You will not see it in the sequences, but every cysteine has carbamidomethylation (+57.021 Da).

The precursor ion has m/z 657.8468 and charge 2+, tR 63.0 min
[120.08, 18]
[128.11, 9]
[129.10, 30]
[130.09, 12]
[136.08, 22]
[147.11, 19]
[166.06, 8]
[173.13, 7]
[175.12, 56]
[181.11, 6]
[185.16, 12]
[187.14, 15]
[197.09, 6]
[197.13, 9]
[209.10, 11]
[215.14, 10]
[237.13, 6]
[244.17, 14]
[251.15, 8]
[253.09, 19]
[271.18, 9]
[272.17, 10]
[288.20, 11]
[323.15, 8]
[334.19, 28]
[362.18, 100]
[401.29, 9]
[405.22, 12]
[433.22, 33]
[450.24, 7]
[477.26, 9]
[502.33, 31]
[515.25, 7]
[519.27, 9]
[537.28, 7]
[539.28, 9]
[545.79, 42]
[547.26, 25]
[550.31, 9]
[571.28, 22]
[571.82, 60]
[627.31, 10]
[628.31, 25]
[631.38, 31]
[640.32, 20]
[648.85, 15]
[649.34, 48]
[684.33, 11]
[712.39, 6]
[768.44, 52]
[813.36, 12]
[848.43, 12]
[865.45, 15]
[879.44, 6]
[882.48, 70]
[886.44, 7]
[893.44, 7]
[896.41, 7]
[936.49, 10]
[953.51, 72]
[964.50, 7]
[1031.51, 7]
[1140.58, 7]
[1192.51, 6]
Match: (pyro)-QIHANHETLLR
Probability: 0.99
Close rivals: n/a
Mods: cyclisation to pyroglutamate on the N-terminus; Elemental formula: C57H91N19O17; Error: -3.8 ppm; From protein: Fanconi anemia core complex-associated protein 100 (FAAP100, Q0VG06); Measured neutral mass: 1313.679 Da; Residues whose order the peaks leave open: Q1-I2
Matched peaks: 175.12 -> y1; 181.11 -> internal HA-CO; 187.14 -> internal TL-CO; 197.13 -> a2; 209.10 -> internal HA; 215.14 -> internal TL; 251.15 -> internal IH; 271.18 -> y2-NH3; 288.20 -> y2; 323.15 -> internal HAN; 334.19 -> a3; 362.18 -> b3; 401.29 -> y3; 405.22 -> a4; 433.22 -> b4; 477.26 -> y8++; 502.33 -> y4; 519.27 -> a5; 537.28 -> y9-NH3++; 545.79 -> y9++; 547.26 -> b5; 631.38 -> y5; 648.85 -> p-H2O++; 649.34 -> p-NH3++; 684.33 -> b6; 768.44 -> y6; 813.36 -> b7; 865.45 -> y7-NH3; 882.48 -> y7; 896.41 -> b8-H2O; 936.49 -> y8-NH3; 953.51 -> y8; 1140.58 -> b10

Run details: The sample was obtained from Homo sapiens. Experimental condition: run type: fraction series; strain: HEK293; material: cells; dose: 250 µg peptide; fraction: 06. The digest was prepared with trypsin. Spectra were acquired by HCD fragmentation.